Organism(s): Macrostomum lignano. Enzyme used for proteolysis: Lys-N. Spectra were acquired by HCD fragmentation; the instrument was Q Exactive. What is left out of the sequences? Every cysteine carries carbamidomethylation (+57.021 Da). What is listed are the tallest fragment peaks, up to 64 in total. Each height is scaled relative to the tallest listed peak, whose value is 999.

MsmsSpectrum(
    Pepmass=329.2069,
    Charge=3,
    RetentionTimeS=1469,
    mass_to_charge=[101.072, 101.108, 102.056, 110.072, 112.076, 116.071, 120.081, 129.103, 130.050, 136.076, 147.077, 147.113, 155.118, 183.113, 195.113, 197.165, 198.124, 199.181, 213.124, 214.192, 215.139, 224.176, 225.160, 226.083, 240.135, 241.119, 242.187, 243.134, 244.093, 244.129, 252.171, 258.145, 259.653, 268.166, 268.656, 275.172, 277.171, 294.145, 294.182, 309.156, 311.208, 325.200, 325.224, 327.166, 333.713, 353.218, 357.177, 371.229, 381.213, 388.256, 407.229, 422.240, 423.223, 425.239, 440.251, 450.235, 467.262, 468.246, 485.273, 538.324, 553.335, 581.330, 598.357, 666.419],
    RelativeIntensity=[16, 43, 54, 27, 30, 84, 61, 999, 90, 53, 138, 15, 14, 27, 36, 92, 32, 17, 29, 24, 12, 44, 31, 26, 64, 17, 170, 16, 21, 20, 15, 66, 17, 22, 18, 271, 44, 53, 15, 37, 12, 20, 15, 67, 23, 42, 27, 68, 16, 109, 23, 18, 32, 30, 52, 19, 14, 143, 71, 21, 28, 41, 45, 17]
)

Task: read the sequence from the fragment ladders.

The neutral mass of the precursor (m/z 329.2069, 3+) is 984.599 Da.

Reading the y ions from the C-terminus, with water plus a proton (19.018) as the start:
y1 147.077: +128.059 = Q
y2 275.172: +128.095 = K
y3 388.256: +113.084 = L/I
Going from the last y ion to the whole peptide (MH+): 597.35 = a gap, not read here

From a start of one proton (1.007), the b ions read from the N-terminal end:
b2 242.187: +241.180 = a mass that would fit K + L/I
b3 371.229: +129.042 = E
b4 485.273: +114.044 = N
b5 598.357: +113.084 = L/I
Spacing between the final b ion and MH+ minus water: 369.24 = a gap, not read here

From these steps alone: <241.180>ENLLKQ. Read L as L or I.

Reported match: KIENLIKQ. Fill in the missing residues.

KI weighs 241.179, for the gap of 241.180.
The peptide's calculated mass is 984.597 Da.

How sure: near certain, 99%
Ions assigned: {"Imm-Q": 101.072, "a1+": 101.108, "Imm-E": 102.056, "y1-NH3+": 130.050, "y1+": 147.077, "a2+": 214.192, "b2-H2O+": 224.176, "b2-NH3+": 225.160, "b2+": 242.187, "y2-NH3+": 258.145, "y2+": 275.172, "b3-H2O+": 353.218, "int. IEN": 357.177, "b3+": 371.229, "y3+": 388.256, "b4-H2O+": 467.262, "b4-NH3+": 468.246, "b4+": 485.273, "b5-NH3+": 581.330, "b5+": 598.357}